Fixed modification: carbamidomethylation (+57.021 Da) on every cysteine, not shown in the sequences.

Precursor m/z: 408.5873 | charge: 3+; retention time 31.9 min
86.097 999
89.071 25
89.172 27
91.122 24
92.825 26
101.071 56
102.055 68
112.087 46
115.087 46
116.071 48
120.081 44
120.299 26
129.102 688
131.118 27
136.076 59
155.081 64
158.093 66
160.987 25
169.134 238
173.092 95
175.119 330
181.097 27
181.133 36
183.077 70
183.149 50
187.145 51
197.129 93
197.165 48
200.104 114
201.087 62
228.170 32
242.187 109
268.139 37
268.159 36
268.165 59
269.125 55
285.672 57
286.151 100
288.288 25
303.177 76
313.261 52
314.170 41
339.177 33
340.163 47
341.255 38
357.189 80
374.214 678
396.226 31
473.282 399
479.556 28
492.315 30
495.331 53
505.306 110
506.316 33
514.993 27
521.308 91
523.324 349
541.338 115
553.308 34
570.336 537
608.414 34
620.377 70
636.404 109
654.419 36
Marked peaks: 175.119 = y1 | 303.177 = y2 | 374.214 = y3 | 473.282 = y4 | 570.336 = y5 | 285.672 = y5++ | 201.087 = b2 | 314.170 = b3 | 541.338 = b5 | 654.419 = b6 | 158.093 = y1-NH3 | 286.151 = y2-NH3 | 357.189 = y3-NH3 | 553.308 = y5-NH3 | 183.077 = b2-H2O | 523.324 = b5-H2O | 636.404 = b6-H2O | 102.055 = a1 | 173.092 = a2 | 169.134 = internal-PV-CO | 197.129 = internal-PV | 200.104 = internal-AQ | 228.170 = internal-KV | 242.187 = internal-IK | 268.165 = internal-PVA | 341.255 = internal-IKV | 396.226 = internal-PVAQ | 86.097 = L/I immonium | 101.071 = Q immonium | 112.087 = R-NH3 immonium
Top hit: EAIKVIPVAQR (prob. 99%)
Modified residues: none
Molecular formula: C55H98N16O15
Monoisotopic mass: 1222.7398 Da
Precursor mass error: +0.3 ppm
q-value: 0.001
Protein match: Osteopontin (Spp1, P08721)
Protein positions: 185-195
Measured neutral mass: 1222.740 Da
Peptide ends: one end was not made by the enzyme

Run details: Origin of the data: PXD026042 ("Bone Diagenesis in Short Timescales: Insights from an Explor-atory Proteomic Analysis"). Organism(s): Rattus rattus. Exploratory bottom-up proteomics of rat limb bones to see how post-mortem conditions affect bone protein decay over short forensic timescales. Whole carcasses and excised fleshed limbs were exposed on a plastic surface, and defleshed bones were buried in soil. Samples were retrieved at intervals over 28 weeks, with 0-week controls. Sample details: material: limb bone; extract: acid-insoluble guanidine hydrochloride extract. The digesting enzyme was trypsin. Note that the instrument was Q Exactive HF.